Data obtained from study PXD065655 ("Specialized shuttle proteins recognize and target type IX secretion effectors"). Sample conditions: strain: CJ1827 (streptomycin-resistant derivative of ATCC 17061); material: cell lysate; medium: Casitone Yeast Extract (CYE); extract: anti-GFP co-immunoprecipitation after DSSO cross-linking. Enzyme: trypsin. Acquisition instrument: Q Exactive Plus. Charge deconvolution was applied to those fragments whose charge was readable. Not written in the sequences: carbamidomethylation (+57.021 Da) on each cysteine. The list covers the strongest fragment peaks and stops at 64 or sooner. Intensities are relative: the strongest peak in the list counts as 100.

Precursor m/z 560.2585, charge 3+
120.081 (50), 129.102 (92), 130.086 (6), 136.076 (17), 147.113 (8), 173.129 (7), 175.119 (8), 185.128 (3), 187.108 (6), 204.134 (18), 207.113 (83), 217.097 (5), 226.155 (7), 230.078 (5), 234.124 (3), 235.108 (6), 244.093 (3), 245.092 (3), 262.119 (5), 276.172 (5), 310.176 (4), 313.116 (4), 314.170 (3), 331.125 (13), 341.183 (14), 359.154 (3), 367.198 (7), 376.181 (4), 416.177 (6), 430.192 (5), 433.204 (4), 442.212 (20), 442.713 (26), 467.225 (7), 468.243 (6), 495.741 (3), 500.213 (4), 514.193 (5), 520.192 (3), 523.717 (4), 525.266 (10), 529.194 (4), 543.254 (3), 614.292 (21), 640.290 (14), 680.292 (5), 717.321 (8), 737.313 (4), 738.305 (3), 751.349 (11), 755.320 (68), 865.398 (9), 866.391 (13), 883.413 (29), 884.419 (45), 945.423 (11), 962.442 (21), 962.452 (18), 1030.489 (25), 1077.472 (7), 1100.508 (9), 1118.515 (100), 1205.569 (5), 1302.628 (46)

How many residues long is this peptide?
It has 13 residues.

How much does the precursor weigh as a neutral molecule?
Result 1677.754 Da; calc: (m/z − 1.00728) × 3.

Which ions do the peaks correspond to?
m/z 175.119: y1+ +R
m/z 467.225: y3+ +YE
m/z 614.292: y4+ +F
m/z 751.349: y5+ +H
m/z 376.181: y5++
m/z 865.398: y6+ +N
m/z 433.204: y6++
m/z 962.452: y7+ +P
m/z 1077.472: y8+ +D
m/z 1205.569: y9+ +K
m/z 1302.628: y10+ +P
m/z 262.119: b2+ +FN
m/z 717.321: b6+
m/z 945.423: y7-NH3+
m/z 245.092: b2-NH3+
m/z 234.124: a2+
m/z 341.183: int DPK
m/z 120.081: immonium F
m/z 136.076: immonium Y

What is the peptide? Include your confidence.
FNDPKDPNHFYER
Confidence: very high

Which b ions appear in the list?
b2 and b6.

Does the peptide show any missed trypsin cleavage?
1 (after K5).

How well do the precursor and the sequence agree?
theoretical_mz=560.2585; error=+0.1 ppm.